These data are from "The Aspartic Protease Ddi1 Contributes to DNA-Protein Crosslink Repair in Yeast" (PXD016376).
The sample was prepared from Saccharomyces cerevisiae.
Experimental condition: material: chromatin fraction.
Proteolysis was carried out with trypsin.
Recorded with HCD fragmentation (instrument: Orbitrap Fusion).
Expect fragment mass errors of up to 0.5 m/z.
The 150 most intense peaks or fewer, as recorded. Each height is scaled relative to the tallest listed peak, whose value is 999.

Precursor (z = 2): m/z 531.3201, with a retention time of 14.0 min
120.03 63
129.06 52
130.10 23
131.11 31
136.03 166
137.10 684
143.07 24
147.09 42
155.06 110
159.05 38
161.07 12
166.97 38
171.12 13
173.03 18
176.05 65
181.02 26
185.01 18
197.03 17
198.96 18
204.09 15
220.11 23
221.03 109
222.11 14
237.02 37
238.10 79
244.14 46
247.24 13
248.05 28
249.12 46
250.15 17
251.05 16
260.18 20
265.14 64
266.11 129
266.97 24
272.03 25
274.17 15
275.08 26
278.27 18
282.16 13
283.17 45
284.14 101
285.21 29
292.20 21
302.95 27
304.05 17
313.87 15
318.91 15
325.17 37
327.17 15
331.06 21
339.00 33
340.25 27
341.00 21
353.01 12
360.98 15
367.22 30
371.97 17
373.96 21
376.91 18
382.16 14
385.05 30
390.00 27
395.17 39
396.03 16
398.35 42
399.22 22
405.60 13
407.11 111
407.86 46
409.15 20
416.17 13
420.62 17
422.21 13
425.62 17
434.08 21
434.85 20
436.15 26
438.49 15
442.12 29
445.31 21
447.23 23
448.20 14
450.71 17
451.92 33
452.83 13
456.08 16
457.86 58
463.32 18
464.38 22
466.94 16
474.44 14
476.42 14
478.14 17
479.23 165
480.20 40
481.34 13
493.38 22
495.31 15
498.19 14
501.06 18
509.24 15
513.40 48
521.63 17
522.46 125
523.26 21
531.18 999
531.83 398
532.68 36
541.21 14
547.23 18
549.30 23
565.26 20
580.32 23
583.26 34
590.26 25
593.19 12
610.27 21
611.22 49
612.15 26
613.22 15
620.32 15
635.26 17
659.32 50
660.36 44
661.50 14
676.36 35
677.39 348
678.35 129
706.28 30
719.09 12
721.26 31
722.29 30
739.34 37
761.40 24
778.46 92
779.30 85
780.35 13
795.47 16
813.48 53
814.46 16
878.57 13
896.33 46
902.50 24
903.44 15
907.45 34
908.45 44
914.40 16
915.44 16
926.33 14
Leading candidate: FTK[Label:13C(6)15N(2)]PTPVQK[Label:13C(6)15N(2)]
ID confidence: firm
Modifications: a heavy SILAC label on K3 and a heavy SILAC label on K9
Molecular formula: C37[13C]12H80N8[15N]4O13
Monoisotopic mass: 1060.6252 Da
Error: +0.4 ppm
Bonds covered: 8 of 8
Residues whose order the peaks leave open: none
Peak assignments:
137.10: y1-18
155.06: y1
221.03: a2
249.12: b2
265.14: y2-18
266.11: y2-17
283.17: y2
382.16: y3
407.11: y7(2+)
457.86: y8(2+)
479.23: y4
480.20: y4 13C
522.46: precursor-18(2+)
565.26: b5-18
580.32: y5
583.26: b5
659.32: y6-18
677.39: y6
678.35: y6 13C
761.40: b7-18
795.47: y7-18
813.48: y7
814.46: y7 13C
907.45: b8